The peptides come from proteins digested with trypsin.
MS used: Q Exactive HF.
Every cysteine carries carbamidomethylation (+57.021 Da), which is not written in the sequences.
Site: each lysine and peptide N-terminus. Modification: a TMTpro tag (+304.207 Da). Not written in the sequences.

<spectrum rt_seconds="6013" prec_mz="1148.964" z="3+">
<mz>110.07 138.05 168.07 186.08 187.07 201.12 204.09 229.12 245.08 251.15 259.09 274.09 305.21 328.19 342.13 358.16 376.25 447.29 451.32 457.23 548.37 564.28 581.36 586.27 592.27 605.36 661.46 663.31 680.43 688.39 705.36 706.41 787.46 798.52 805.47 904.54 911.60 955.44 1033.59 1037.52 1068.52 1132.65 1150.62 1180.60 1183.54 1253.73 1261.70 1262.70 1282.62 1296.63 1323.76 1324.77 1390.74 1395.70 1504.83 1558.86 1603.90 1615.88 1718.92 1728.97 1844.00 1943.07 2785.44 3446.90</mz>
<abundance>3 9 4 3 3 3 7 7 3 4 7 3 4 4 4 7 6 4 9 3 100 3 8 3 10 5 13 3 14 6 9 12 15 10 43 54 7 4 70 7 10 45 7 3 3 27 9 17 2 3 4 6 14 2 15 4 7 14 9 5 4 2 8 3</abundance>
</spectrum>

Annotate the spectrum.
451.32: y_1, 548.37: y_2, 661.46: y_3, 798.52: y_4, 911.60: y_5, 1323.76: y_9, 376.25: b_1, 447.29: b_2, 605.36: b_4, 706.41: b_5, 805.47: b_6, 904.54: b_7, 1033.59: b_8, 1132.65: b_9, 1261.70: b_10, 1390.74: b_11, 688.39: b_5-H2O, 787.46: b_6-H2O, 201.12: internal TV, 229.12: internal VE, 245.08: internal ED, 251.15: internal IH, 259.09: internal EE, 328.19: internal VVE, 342.13: internal PED, 358.16: internal EVE, 457.23: internal VEVE, 592.27: internal PEDIH, 705.36: internal PEDIHI, 110.07: H immonium, 305.21: whole tag, 1324.77: y_9 M+1

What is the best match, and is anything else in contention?
1. AAGTTVVEVEEIVDIGSFAPEDIHIPK | confident, 99%

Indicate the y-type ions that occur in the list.
y1, y2, y3, y4, y5 and y9.

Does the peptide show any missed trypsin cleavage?
Missed cleavages: none.

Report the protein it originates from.
Succinyl-CoA:3-ketoacid coenzyme A transferase 1, mitochondrial (Oxct1, B2GV06), residues 237 to 263.